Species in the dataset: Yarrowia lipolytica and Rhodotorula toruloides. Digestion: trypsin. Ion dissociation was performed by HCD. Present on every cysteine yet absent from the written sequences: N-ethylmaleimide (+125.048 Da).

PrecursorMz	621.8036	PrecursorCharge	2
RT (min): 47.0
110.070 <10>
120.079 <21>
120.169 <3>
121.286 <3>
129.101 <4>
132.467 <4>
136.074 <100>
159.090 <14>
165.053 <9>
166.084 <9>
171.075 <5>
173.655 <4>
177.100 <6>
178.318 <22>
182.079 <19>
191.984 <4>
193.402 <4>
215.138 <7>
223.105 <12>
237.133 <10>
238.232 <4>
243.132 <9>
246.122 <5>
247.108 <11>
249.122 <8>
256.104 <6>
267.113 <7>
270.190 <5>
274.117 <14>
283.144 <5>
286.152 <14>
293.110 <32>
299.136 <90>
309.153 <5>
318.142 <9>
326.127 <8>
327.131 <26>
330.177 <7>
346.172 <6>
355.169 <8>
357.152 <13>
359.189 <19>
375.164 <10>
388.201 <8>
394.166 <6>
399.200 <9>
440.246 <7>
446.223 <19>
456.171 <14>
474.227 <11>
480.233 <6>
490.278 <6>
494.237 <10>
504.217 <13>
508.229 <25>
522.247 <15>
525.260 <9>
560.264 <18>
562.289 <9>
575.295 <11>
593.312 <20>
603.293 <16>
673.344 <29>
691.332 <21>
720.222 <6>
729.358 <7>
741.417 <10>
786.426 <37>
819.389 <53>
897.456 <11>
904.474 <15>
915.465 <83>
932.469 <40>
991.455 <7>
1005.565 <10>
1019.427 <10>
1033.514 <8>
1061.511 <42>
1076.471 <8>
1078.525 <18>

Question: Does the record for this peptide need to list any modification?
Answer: None.

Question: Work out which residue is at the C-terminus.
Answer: Tyrosine, Y.

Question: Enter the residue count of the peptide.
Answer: It has 9 residues.

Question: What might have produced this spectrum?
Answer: RLYEEQLEY
Reliability: 0.99

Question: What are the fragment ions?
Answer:
- immonium Y, 136.07
- y1, 182.08
- b2, 270.19
- y2-H2O, 293.11
- b5++, 346.17
- b8-H2O++, 522.25
- b4, 562.29
- b5, 691.33
- b6, 819.39
- a7, 904.47
- b7, 932.47
- a8, 1033.51
- b8, 1061.51

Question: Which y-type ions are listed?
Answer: y1.